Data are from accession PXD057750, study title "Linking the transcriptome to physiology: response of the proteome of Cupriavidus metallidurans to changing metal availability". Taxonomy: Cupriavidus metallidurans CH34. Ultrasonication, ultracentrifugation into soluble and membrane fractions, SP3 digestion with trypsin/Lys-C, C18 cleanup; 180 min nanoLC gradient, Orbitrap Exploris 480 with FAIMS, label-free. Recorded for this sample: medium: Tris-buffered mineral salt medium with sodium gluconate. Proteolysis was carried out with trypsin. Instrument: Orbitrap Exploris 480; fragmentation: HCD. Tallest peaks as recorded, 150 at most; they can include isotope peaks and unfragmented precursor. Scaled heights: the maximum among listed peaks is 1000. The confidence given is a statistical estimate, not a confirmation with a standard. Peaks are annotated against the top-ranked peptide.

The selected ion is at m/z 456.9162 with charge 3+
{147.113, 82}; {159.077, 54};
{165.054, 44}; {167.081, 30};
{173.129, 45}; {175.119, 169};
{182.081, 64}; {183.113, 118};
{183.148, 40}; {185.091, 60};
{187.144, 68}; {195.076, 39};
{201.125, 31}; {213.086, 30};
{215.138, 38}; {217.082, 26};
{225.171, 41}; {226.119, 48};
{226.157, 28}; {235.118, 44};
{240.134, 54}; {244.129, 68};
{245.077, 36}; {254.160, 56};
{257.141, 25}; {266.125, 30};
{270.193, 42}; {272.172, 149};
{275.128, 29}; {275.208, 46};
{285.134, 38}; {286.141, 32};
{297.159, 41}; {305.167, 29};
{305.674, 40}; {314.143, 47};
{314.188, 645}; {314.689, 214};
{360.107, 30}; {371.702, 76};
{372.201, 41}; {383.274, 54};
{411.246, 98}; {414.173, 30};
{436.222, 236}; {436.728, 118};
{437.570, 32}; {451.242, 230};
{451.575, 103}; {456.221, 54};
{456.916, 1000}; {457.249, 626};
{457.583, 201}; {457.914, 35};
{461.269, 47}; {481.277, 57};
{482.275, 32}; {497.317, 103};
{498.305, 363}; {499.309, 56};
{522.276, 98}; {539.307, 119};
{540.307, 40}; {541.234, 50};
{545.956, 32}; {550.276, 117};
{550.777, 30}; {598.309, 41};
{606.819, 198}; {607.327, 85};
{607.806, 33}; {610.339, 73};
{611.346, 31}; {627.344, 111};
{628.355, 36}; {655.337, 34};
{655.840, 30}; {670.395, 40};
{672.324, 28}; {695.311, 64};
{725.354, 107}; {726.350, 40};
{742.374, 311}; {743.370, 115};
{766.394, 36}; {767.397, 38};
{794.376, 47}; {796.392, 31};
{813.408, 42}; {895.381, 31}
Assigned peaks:
- y1, 175.12
- internal DE-28, 217.08
- internal DE, 245.08
- y2-18, 254.16
- b2, 270.19
- y2, 272.17
- b5-18^2, 305.17
- y5-17^2, 305.67
- y5^2, 314.19
- y5^2 iso1, 314.69
- y6^2, 371.70
- y6^2 iso1, 372.20
- b3, 383.27
- y3-17, 411.25
- y7^2, 436.22
- prec-17^3, 451.24
- prec-17^3 iso1, 451.58
- prec^3, 456.92
- prec^3 iso1, 457.25
- prec^3 iso2, 457.58
- prec^3 iso3, 457.91
- b4-17, 481.28
- b4, 498.31
- b4 iso1, 499.31
- y4-17, 539.31
- y4-17 iso1, 540.31
- y9^2, 550.28
- y9^2 iso1, 550.78
- y10-17^2, 598.31
- y10^2, 606.82
- y5-17, 610.34
- y5-17 iso1, 611.35
- b5, 627.34
- b6-17, 725.35
- b6, 742.37
- b6 iso1, 743.37
- b7-17, 796.39
- b7, 813.41
Plausible peptides:
1) RLLDEDAQRPR (prob. 0.99)
Modifications: none; Molecular formula: C56H97N21O19; Monoisotopic mass: 1367.7270 Da; Mass error: -0.1 ppm; Intensity explained: 71%; Bonds covered: 9 of 10; Taxon: Cupriavidus metallidurans